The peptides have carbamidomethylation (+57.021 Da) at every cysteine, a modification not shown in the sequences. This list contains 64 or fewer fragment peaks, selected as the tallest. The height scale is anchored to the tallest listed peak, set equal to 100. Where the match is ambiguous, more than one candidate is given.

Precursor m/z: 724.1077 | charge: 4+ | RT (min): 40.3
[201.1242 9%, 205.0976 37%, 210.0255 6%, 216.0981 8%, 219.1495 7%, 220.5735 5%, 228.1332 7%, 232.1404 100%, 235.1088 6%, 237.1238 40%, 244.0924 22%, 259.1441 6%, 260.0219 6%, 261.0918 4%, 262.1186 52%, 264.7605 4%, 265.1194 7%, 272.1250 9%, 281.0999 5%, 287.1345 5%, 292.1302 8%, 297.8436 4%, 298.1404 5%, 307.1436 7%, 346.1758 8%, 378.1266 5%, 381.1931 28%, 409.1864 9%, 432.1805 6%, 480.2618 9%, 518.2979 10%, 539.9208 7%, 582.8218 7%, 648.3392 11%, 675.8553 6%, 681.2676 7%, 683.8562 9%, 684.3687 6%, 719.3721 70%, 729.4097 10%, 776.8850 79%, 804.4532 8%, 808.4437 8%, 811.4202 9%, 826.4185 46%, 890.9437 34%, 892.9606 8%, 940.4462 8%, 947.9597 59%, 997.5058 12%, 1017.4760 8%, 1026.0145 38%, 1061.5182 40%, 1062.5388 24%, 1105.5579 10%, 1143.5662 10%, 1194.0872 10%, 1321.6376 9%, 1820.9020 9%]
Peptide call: GFGFVTYAGVNEVDAAMEARPHKVDGR
Estimated probability: 0.99
Close rivals: none close
Mods: none
Monoisotopic mass: 2892.3977 Da
Precursor mass error: +1.4 ppm
Precursor neutral mass: 2892.402 Da
Order taken from the database: G1-F2, V5-Y7, A19-R20, P21-D25, G26-R27
Peaks accounted for: 232.1404 is y2, 808.4437 is y7, 518.2979 is y9++, 582.8218 is y10++, 648.3392 is y11++, 683.8562 is y12++, 719.3721 is y13++, 776.8850 is y14++, 826.4185 is y15++, 890.9437 is y16++, 947.9597 is y17++, 997.5058 is y18++, 1026.0145 is y19++, 1061.5182 is y20++, 205.0976 is b2, 262.1186 is b3, 409.1864 is b4, 1017.4760 is y19-NH3++, 381.1931 is a4, 201.1242 is int VT, 216.0981 is int NE-CO, 228.1332 is int AGV, 235.1088 is int YA, 237.1238 is int TY-CO, 244.0924 is int NE, 261.0918 is int ME, 265.1194 is int TY, 272.1250 is int VDG, 292.1302 is int YAG

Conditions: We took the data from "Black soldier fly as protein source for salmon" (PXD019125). Material from Salmo salar was analysed. The protease used was trypsin. Measured on Q Exactive (HCD).